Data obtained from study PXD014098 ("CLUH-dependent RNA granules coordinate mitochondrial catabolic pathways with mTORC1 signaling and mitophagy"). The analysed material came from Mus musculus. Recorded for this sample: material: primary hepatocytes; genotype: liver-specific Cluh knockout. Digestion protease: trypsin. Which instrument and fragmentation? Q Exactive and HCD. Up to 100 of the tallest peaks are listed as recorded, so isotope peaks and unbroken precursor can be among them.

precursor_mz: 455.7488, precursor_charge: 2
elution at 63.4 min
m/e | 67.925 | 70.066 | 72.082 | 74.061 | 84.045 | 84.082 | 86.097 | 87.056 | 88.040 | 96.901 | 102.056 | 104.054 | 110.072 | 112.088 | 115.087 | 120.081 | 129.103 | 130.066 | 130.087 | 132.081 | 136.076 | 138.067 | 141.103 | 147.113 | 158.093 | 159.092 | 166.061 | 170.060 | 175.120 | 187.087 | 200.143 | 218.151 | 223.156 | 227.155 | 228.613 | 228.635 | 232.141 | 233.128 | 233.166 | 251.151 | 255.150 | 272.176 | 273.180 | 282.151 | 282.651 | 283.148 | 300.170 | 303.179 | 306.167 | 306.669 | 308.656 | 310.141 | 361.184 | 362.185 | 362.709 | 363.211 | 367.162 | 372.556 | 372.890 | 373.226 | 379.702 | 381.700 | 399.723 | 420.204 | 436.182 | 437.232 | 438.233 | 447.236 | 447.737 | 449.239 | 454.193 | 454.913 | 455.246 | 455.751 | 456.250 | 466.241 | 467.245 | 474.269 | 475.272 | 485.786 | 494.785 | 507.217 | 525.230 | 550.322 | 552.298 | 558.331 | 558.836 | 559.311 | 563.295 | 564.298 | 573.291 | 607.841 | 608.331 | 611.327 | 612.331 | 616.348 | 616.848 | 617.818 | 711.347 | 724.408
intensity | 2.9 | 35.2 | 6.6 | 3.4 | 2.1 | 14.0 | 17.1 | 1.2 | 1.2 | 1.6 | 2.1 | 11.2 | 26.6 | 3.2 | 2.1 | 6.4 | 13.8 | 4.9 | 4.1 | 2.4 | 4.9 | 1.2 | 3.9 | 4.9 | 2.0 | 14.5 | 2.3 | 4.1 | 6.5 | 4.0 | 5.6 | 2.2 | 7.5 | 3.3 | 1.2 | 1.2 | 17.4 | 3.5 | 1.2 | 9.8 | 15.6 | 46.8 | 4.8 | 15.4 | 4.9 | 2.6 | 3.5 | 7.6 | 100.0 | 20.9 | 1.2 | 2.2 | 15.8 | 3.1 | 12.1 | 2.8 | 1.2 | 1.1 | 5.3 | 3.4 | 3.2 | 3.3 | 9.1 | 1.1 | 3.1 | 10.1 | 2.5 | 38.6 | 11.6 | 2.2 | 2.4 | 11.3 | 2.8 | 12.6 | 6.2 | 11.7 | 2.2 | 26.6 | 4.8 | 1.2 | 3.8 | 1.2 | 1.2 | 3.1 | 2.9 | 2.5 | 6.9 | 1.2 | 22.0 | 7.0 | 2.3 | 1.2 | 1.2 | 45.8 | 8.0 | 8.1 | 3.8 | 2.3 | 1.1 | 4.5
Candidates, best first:
1. WIHIEGR, probability 99%
Precursor error: +1.1 ppm
Intensity explained: 59%
Protein: Ketohexokinase (Khk, P97328)
Protein positions: 135-141
Protein's organism: Mus musculus
Observed mass: 909.483 Da
Order not fixed by the main ion series: none
Ions assigned:
84.045 → imm E-H2O
86.097 → imm L/I
102.056 → imm E
110.072 → imm H
112.088 → imm R-NH3
158.093 → y1-NH3
159.092 → imm W
175.120 → y1
223.156 → IH-CO internal
228.635 → y4-H2O 2+
232.141 → y2
251.151 → IH internal
272.176 → a2
273.180 → a2 M+1
300.170 → b2
306.167 → y5 2+
306.669 → y5 2+ M+1
361.184 → y3
362.185 → y3 M+1
362.709 → y6 2+
363.211 → y6 2+ M+1
437.232 → b3
438.233 → b3 M+1
447.236 → precursor-NH3 2+
447.737 → precursor-NH3 2+ M+1
455.751 → precursor 2+
456.250 → precursor 2+ M+1
474.269 → y4
475.272 → y4 M+1
611.327 → y5
612.331 → y5 M+1
724.408 → y6
Likely interfering peptide: KFPPDGSAPYGAR (3+), giving y3 303.179, b3 373.226, y4 466.241, y5 563.295